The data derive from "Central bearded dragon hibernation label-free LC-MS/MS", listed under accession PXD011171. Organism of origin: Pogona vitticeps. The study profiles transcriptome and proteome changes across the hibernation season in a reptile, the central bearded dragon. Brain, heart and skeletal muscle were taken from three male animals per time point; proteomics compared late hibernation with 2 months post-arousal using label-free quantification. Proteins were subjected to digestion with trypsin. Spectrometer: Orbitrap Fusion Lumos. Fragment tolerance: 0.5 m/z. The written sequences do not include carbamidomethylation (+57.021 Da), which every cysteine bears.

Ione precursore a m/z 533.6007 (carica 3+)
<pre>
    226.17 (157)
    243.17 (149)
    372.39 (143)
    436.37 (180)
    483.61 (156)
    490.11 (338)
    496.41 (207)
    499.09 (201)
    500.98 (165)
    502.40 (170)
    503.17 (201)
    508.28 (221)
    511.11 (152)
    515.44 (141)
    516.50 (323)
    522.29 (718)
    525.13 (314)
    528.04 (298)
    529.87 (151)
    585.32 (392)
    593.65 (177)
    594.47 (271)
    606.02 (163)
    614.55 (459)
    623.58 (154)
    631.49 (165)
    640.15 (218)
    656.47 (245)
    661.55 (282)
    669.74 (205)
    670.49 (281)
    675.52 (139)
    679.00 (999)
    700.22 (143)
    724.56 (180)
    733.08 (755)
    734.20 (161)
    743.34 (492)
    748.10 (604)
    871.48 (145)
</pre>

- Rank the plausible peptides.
  1) NQENLEKSASSHVR, probability 99%

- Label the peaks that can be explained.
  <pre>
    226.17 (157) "b2-NH3"
    243.17 (149) "b2"
    372.39 (143) "?"
    436.37 (180) "y8++"
    483.61 (156) "?"
    490.11 (338) "?"
    496.41 (207) "?"
    499.09 (201) "?"
    500.98 (165) "y9++"
    502.40 (170) "?"
    503.17 (201) "?"
    508.28 (221) "?"
    511.11 (152) "?"
    515.44 (141) "?"
    516.50 (323) "?"
    522.29 (718) "?"
    525.13 (314) "?"
    528.04 (298) "?"
    529.87 (151) "?"
    585.32 (392) "y5"
    593.65 (177) "?"
    594.47 (271) "?"
    606.02 (163) "?"
    614.55 (459) "y11++"
    623.58 (154) "?"
    631.49 (165) "?"
    640.15 (218) "?"
    656.47 (245) "y6"
    661.55 (282) "?"
    669.74 (205) "?"
    670.49 (281) "?"
    675.52 (139) "?"
    679.00 (999) "y12++"
    700.22 (143) "?"
    724.56 (180) "?"
    733.08 (755) "?"
    734.20 (161) "?"
    743.34 (492) "y7"
    748.10 (604) "?"
    871.48 (145) "y8"
</pre>

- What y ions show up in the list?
  y5, y6, y7, y8, y9, y11 and y12.

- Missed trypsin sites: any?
  missed=1; after K7.

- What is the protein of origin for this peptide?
  Uncharacterized protein C1orf21 homolog (C4H1orf21, A0A6J0TXJ7), residues 59 to 72.

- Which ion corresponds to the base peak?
  Ion: y12++. m/z: 679.00. Corresponds to the last 12 residues (ENLEKSASSHVR), charge 2+.